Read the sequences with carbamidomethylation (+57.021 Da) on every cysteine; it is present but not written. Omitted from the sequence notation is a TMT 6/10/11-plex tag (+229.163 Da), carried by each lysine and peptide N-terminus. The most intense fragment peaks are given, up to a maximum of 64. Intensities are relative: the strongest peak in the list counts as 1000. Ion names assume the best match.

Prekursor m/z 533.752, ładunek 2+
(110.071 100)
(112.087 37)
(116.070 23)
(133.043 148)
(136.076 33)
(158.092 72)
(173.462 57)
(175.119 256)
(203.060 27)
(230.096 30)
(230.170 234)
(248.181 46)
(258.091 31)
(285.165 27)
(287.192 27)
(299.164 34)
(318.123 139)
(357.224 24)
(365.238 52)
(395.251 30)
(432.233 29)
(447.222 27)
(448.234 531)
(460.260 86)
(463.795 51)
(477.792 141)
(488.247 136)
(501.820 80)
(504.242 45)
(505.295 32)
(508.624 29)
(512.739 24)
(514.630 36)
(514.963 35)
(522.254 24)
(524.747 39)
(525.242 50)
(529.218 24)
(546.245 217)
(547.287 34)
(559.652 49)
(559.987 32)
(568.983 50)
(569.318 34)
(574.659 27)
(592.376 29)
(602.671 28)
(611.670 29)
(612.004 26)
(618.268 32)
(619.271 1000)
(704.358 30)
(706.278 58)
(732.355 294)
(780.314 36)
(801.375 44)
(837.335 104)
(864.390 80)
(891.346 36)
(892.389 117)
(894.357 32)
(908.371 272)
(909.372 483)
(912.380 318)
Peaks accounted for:
112.09  imm R-NH3
133.04  imm C(cam)
158.09  y1-NH3
175.12  y1
230.17  cleaved tag
287.19  b1
318.12  y2-NH3
447.22  b2
448.23  y3
504.24  b3
524.75  prec-H2O(2+)
525.24  prec-NH3(2+)
619.27  b4
704.36  a5
732.36  b5
780.31  y6
864.39  a6
892.39  b6
Matches:
#1 GCGDLCR (98%)
Molecular formula: C38[13C]4H72N13[15N]O14S2; Theoretical neutral mass: 1065.4898 Da; Backbone bonds with an ion: 6 of 6; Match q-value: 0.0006; From protein: Ribonuclease inhibitor (RNH1, P13489); Measured neutral mass: 1065.489 Da; Order not fixed by the main ion series: none

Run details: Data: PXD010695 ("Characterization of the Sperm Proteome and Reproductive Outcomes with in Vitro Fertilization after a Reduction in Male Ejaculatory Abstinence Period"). The sample under study is from Homo sapiens. Sample details: material: sperm from semen; clinical group: normal. Proteins were subjected to digestion with trypsin. Instrument: Orbitrap Fusion (fragmentation by HCD).